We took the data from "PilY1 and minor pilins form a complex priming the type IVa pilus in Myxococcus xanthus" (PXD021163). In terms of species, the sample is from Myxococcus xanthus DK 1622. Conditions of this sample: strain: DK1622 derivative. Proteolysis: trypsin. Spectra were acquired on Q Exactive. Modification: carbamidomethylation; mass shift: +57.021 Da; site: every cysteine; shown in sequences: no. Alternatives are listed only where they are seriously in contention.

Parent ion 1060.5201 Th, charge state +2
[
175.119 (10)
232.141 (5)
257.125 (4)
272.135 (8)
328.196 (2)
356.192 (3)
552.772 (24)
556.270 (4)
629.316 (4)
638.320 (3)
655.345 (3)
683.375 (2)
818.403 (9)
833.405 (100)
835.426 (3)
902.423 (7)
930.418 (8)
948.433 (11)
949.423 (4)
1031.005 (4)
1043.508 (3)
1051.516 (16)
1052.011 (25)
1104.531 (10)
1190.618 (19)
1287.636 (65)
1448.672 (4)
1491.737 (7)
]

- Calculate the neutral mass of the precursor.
  2119.026 Da, found by subtracting 1.00728 from the m/z and multiplying the difference by 2.

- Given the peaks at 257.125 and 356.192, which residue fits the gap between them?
  With a residue mass of 99.068, valine (V) matches the gap of 99.067.

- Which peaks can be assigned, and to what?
  175.119 -> y1; 232.141 -> y2; 629.316 -> y5; 833.405 -> y7; 948.433 -> y8; 1104.531 -> y9; 552.772 -> y9 2+; 818.403 -> y14 2+; 257.125 -> b3; 356.192 -> b4; 556.270 -> b6; 655.345 -> b7; 1287.636 -> b12; 1491.737 -> b14; 1448.672 -> y12-NH3; 638.320 -> b7-NH3; 328.196 -> a4; 1051.516 -> precursor-H2O 2+; 1052.011 -> precursor-NH3 2+; 272.135 -> internal-DR

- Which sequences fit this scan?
  AANVEAVVFDRN(+0.98)GFPYHGR
P(correct): 0.99

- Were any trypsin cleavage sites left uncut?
  Cleavage was missed after R11, for a total of 1.

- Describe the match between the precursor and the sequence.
  Since the calculated m/z is 1060.5190, the error works out to +1.0 ppm.

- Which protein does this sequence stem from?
  Large ribosomal subunit protein uL18 (rplR, Q1D759), residues 85 to 103.